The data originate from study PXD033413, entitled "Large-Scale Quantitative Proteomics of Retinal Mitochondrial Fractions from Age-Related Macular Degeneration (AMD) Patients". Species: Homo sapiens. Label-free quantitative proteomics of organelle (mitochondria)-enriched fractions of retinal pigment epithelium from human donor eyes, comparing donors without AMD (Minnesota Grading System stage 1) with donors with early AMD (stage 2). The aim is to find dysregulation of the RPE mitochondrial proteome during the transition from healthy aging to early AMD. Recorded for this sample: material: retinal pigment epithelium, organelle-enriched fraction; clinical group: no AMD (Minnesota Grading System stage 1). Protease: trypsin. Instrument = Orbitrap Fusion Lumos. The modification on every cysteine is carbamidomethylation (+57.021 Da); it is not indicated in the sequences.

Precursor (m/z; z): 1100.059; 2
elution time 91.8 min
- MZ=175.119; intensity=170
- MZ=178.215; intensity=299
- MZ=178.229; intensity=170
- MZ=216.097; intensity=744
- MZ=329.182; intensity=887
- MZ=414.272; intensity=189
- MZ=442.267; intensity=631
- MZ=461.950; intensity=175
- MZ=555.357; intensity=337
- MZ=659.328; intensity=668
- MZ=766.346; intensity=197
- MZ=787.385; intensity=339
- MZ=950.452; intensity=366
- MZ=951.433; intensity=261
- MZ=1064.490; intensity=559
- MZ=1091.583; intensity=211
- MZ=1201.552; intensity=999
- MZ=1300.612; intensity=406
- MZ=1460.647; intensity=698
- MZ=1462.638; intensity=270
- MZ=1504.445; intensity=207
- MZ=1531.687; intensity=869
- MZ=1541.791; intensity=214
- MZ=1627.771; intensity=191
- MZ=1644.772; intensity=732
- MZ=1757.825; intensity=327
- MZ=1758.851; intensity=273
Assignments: 175.119 [y1], 659.328 [y5], 787.385 [y6], 950.452 [y7], 1064.490 [y8], 1201.552 [y9], 1300.612 [y10], 1460.647 [y11], 1531.687 [y12], 766.346 [y12++], 1644.772 [y13], 216.097 [b2], 329.182 [b3], 442.267 [b4], 555.357 [b5], 414.272 [a4]
Hits:
1) SQLLLLACVHNYQPCVQR (secure, 99%)
Calculated monoisotopic mass: 2198.1089 Da; Share of listed intensity explained: 77%; Cleavages seen: 13 of 17; Precursor neutral mass: 2198.103 Da; Order not shown by the fragments: S1-Q2, P14-Q17